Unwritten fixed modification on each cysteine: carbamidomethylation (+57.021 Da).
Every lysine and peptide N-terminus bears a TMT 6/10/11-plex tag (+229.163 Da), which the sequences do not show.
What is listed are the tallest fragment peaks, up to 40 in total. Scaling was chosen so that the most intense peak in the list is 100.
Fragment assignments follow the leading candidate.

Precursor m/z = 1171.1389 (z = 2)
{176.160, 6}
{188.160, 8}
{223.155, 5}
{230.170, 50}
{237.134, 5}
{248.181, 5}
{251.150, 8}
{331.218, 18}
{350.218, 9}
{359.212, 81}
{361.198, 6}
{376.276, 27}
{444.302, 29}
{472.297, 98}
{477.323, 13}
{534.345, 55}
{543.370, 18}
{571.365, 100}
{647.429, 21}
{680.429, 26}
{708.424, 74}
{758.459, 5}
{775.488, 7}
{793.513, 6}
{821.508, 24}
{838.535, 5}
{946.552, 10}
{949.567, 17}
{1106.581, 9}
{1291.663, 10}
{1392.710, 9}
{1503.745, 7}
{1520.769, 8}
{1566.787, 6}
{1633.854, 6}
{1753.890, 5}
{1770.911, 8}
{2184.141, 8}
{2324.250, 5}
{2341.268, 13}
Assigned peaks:
y1	376.276
y2	477.323
y3	534.345
y4	647.429
y5	775.488
y7	946.552
y8	1106.581
y10	1291.663
y11	1392.710
y12	1520.769
y13	1633.854
y14	1770.911
b1	359.212
b2	472.297
b3	571.365
b4	708.424
b5	821.508
b6	949.567
b12	1566.787
y5-NH3	758.459
y12-NH3	1503.745
y14-NH3	1753.890
a1	331.218
a2	444.302
a3	543.370
a4	680.429
a5	793.513
prec	2341.268
internal HI-CO	223.155
internal VH	237.134
internal HI	251.150
internal IVH	350.218
whole tag	230.170
Matches:
#1 EIVHIQTGQCGNQIGTK (toss-up)
#2 EIVHLQTGQCGNQIGTK (toss-up)
Mass alone cannot separate the I and L versions.
Neutral mass: 2340.263 Da

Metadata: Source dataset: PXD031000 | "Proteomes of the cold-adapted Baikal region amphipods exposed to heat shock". Digest: trypsin. Run on Q Exactive. Note that fragments of known charge are reported as if singly charged.